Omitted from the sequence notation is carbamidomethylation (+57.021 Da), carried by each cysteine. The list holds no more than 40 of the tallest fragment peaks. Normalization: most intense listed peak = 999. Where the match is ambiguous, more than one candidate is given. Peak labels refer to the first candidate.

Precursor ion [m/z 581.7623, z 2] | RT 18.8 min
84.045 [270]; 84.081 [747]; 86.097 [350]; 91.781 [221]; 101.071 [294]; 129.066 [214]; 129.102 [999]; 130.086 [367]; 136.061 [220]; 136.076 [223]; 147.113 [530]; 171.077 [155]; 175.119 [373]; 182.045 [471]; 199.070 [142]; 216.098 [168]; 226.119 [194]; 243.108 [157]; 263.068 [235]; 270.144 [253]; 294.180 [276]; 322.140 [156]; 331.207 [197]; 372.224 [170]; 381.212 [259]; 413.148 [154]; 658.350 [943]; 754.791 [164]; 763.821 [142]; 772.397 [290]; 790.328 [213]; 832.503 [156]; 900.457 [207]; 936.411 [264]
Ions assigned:
ion	m/z
E-H2O immonium	84.045
Q immonium	101.071
y1	175.119
b2-CH4SO	199.070
b2	263.068
y3	331.207
y6	658.350
y7	772.397
y8	900.457
Candidate: DM(ox)QNPETGVR
Certainty: near certain
Mods: oxidation on M2 | Chemical formula: C45H75N15O19S | Cleavages seen: 5 of 9 | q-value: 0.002 | Order taken from the database: D1-M2, P5-T7, G8-V9

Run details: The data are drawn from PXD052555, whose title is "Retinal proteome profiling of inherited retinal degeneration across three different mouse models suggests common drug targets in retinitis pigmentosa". The sample under study is from Mus musculus. Sample conditions: material: retina; genotype: wild type; health: healthy; time: postnatal day 38; setting: dark rearing to postnatal day 28, then cyclic light rearing for 9 days; sex: female. Enzymatic digestion was performed using trypsin. Instrument: Q Exactive (fragmentation by HCD).